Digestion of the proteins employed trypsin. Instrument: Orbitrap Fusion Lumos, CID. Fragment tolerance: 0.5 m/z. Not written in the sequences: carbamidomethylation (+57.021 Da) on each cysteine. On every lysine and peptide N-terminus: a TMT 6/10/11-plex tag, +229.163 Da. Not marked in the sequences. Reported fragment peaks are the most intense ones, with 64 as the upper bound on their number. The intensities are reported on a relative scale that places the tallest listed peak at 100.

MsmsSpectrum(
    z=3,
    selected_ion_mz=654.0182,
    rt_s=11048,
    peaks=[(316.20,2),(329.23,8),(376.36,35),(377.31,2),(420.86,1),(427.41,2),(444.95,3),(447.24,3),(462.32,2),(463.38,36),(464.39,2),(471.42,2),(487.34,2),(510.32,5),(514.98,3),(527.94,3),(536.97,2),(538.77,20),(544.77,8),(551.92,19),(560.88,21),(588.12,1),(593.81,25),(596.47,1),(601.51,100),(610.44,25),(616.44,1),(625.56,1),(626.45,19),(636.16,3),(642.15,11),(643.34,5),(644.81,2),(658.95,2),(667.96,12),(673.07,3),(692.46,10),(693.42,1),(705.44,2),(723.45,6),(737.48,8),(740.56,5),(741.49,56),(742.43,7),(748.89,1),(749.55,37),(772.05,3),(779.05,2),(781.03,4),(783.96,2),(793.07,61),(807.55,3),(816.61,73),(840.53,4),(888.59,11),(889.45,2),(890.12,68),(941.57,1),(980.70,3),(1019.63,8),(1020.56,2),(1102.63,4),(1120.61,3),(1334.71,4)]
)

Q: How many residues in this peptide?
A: Residue count: 13.

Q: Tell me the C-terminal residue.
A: Lysine, i.e. K.

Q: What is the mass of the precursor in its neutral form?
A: That works out to 1959.033 Da: (m/z − 1.00728) × 3.

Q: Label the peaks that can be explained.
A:
- 376.36: y(1)
- 463.38: y(2)
- 626.45: y(3)
- 741.49: y(4)
- 840.53: y(5)
- 941.57: y(6)
- 536.97: y(7)²⁺
- 692.46: b(4)
- 888.59: b(6)
- 444.95: b(6)²⁺
- 1019.63: b(7)
- 510.32: b(7)²⁺
- 1120.61: b(8)
- 560.88: b(8)²⁺
- 610.44: b(9)²⁺
- 1334.71: b(10)
- 667.96: b(10)²⁺
- 749.55: b(11)²⁺
- 793.07: b(12)²⁺
- 723.45: y(4)-H2O
- 462.32: y(6)-H2O²⁺
- 527.94: y(7)-H2O²⁺
- 1102.63: b(8)-H2O
- 551.92: b(8)-H2O²⁺
- 601.51: b(9)-H2O²⁺
- 658.95: b(10)-H2O²⁺
- 740.56: b(11)-H2O²⁺
- 783.96: b(12)-H2O²⁺
- 377.31: y(1) M+1
- 464.39: y(2) M+1
- 693.42: b(4) M+1
- 742.43: y(4) M+1
- 889.45: b(6) M+1
- 1020.56: b(7) M+1

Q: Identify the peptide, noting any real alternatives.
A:
1) LMSMPVMTVDYSK: confident

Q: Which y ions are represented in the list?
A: y1, y2, y3, y4, y5, y6 and y7.

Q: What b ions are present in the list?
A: b4, b6, b7, b8, b9, b10, b11 and b12.